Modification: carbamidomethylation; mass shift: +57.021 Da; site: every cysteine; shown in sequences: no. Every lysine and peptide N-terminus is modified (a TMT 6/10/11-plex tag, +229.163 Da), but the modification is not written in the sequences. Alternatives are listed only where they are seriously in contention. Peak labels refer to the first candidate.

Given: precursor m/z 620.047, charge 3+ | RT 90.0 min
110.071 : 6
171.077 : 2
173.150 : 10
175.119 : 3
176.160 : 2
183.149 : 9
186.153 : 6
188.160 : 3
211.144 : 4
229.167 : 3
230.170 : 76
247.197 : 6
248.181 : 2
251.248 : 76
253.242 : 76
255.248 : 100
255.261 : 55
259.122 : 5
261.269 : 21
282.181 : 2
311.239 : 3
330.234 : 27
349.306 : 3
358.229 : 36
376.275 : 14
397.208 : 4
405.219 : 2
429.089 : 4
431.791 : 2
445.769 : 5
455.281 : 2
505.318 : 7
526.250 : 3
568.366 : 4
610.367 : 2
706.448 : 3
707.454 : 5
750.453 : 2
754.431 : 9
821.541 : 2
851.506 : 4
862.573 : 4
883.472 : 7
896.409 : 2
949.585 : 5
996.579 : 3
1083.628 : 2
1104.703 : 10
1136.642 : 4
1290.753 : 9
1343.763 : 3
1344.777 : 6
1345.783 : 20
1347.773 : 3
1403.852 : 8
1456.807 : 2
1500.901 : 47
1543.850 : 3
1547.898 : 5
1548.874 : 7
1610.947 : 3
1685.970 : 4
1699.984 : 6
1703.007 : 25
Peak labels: y1 at 376.275, y2 at 505.318, y3 at 862.573, y3^2 at 431.791, y5 at 1104.703, y6^2 at 610.367, y8 at 1403.852, y9 at 1500.901, b1 at 358.229, b2 at 455.281, b3 at 568.366, b5 at 754.431, b6 at 883.472, a1 at 330.234, internal PLA at 282.181, internal PLAD at 397.208, internal PLADE at 526.250, cleaved tag at 230.170
Rank 1: QPLADEIKEK
Chance of being right: 99%
Not ruled out: nothing close
Chemical formula: C75[13C]12H147N16[15N]3O24; Intensity explained: 33%; Bond coverage: 9 of 9; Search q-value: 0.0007; Peptide ends: one end was not made by the enzyme; Order taken from the database: none

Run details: Material from Cyprinodon variegatus was analysed. Recorded for this sample: run type: fraction series; material: liver; sex: male; TMT mix: 5 ethinyl estradiol 100 ng/L pools and 5 solvent control (DMSO) pools; time: 7 days exposure. The protease here was trypsin. Analysis was carried out on LTQ Orbitrap Elite.